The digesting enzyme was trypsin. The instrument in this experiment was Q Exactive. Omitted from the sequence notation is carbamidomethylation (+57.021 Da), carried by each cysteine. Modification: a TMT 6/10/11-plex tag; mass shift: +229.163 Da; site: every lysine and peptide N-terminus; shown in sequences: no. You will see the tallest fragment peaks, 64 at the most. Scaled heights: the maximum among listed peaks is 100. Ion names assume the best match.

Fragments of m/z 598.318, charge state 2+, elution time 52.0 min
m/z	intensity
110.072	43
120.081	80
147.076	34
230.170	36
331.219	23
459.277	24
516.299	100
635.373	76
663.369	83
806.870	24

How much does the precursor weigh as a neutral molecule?
Mass (neutral) 1194.621 Da, computed as (m/z − 1.00728) × 2.

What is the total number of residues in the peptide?
Number of residues: 8.

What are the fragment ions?
147.076 = y1, 331.219 = b1, 459.277 = b2, 516.299 = b3, 663.369 = b4, 635.373 = a4, 120.081 = F immonium, 230.170 = intact tag

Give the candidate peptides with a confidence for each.
TQGFICLQ, probability 99%